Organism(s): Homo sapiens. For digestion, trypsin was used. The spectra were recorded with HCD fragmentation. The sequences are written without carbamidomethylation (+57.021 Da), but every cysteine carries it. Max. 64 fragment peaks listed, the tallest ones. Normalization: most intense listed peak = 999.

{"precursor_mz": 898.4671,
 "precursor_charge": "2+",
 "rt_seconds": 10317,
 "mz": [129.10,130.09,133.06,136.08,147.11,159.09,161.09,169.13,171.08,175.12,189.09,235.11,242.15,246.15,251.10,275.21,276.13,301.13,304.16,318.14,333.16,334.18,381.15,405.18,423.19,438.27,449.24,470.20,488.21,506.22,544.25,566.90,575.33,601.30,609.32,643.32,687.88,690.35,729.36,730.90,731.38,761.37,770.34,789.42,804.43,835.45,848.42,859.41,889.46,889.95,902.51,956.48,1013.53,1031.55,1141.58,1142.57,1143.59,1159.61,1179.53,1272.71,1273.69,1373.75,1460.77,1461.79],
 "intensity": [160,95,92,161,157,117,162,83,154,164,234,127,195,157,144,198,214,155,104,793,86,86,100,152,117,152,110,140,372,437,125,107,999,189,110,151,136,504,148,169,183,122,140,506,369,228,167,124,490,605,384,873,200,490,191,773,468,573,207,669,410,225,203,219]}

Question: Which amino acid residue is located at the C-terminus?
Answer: That is lysine (K).

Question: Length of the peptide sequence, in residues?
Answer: Residues: 15.

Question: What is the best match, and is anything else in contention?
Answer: STFSTLQELVDHYKK
Match probability: 0.99

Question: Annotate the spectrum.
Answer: y1+ (147.11), y2+ (275.21), y3+ (438.27), y4+ (575.33), y5+ (690.35), y6+ (789.42), y7+ (902.51), y8+ (1031.55), y9+ (1159.61), y10+ (1272.71), y11+ (1373.75), y12+ (1460.77), y12++ (730.90), y13++ (804.43), b2+ (189.09), b4+ (423.19), b13++ (761.37), y1-H2O+ (129.10), y1-NH3+ (130.09), y8-H2O+ (1013.53), y9-H2O+ (1141.58), y9-NH3+ (1142.57), b2-H2O+ (171.08), b3-H2O+ (318.14), b4-H2O+ (405.18), b5-H2O+ (506.22), a2+ (161.09), precursor-H2O++ (889.46), precursor-NH3++ (889.95), int. FS (235.11), int. LQ (242.15), int. HY (301.13), int. FSTL (449.24), int. DHYK (544.25), imm(Y) (136.08)

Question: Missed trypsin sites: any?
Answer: Missed sites: 1, after K14.

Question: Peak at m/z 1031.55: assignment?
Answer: The m/z 1031.55 peak is y8+, meaning the last 8 residues (ELVDHYKK), charge 1+.

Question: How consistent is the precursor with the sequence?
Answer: The calculated m/z is 898.4649, so the error is +2.5 ppm.

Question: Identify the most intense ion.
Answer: The ion at m/z 575.33 is y4+, corresponding to the last 4 residues (HYKK), charge 1+.